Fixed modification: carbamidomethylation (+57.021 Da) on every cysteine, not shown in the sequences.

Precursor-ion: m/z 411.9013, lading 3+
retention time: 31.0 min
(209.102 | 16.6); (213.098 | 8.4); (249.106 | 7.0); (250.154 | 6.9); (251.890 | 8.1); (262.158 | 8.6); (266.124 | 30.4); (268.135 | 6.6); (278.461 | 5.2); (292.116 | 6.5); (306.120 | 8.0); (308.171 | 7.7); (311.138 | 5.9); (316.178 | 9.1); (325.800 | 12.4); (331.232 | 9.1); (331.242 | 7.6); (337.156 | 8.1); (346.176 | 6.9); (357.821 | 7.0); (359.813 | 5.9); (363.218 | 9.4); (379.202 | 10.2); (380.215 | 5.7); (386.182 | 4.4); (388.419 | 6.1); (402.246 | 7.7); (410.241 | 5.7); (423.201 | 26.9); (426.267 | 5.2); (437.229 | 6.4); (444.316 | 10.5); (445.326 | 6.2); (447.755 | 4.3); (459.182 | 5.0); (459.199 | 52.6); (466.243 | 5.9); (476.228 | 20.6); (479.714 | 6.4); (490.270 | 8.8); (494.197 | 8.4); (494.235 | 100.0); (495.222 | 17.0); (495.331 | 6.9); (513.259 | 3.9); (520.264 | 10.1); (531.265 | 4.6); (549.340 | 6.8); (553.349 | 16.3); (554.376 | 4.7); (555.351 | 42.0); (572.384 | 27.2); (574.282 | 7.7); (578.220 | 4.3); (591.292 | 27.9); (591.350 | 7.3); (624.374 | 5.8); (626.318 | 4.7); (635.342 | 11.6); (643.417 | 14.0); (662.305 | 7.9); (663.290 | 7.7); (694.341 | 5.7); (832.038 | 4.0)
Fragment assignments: 331.23 y3 +ALK; 444.32 y4 +L; 572.38 y5 +Q; 643.42 y6 +A; 209.10 b2 +AH; 266.12 b3 +G; 379.20 b4 +L; 494.24 b5 +D; 591.29 b6 +P; 555.35 y5-NH3; 476.23 b5-H2O; 466.24 a5; 308.17 int(HGL); 410.24 int(PAQL); 423.20 int(HGLD); 426.27 int(QLAL)
Best candidate: AHGLDPAQLALK, 99%
Monoisotopic mass: 1232.6877 Da
Precursor mass error: -4.6 ppm
Bonds covered: 8 of 11
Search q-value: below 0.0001
Protein: Tas protein (CCNA_03777, A0A0H3CEA3)
Position in protein: 287-298
Measured neutral mass: 1232.682 Da
Stretches of unproven order: A1-H2, A10-K12

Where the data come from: Sample species: Caulobacter vibrioides NA1000. The sample: strain: NA1000; medium: PYE. Digestion protease: trypsin. The instrument used was timsTOF Pro.